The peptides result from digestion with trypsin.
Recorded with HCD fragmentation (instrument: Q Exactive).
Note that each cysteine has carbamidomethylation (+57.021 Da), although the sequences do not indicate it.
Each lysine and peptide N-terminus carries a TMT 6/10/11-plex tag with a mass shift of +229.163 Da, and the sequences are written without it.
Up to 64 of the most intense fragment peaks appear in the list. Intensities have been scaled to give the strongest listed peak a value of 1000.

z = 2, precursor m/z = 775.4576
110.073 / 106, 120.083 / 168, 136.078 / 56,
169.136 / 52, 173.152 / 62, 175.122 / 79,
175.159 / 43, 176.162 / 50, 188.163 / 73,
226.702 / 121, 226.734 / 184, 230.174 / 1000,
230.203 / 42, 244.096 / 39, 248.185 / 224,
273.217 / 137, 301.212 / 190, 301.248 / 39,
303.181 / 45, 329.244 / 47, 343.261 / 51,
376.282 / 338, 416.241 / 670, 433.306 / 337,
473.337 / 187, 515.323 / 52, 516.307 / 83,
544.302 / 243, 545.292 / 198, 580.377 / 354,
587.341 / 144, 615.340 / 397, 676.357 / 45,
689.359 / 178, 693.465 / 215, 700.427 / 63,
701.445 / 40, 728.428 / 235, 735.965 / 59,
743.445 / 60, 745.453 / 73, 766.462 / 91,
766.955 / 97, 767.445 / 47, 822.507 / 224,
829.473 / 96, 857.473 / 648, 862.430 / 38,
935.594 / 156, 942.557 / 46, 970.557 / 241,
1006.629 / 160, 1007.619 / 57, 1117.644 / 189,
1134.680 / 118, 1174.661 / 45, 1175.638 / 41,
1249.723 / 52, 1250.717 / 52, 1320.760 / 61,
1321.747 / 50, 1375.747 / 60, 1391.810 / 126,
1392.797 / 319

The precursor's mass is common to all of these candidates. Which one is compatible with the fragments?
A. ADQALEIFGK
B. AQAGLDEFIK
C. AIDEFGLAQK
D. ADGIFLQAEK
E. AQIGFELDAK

Which one? A, ADQALEIFGK. Looking at matched b and y ions, we get 17 for A, 4 for B, 6 for C, 6 for D and 4 for E.

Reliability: very strong, 99%
Interpreted peaks: 120.083 is imm F; 230.174 is cleaved tag; 244.096 is DQ internal; 273.217 is a1; 301.212 is b1; 376.282 is y1; 416.241 is b2; 433.306 is y2; 516.307 is a3; 544.302 is b3; 580.377 is y3; 587.341 is a4; 615.340 is b4; 693.465 is y4; 700.427 is a5; 728.428 is b5; 766.462 is precursor-H2O²⁺; 766.955 is precursor-NH3²⁺; 767.445 is precursor-NH3²⁺ M+1; 822.507 is y5; 829.473 is a6; 857.473 is b6; 935.594 is y6; 942.557 is a7; 970.557 is b7; 1006.629 is y7; 1007.619 is y7 M+1; 1134.680 is y8; 1174.661 is b9; 1249.723 is y9; 1250.717 is y9 M+1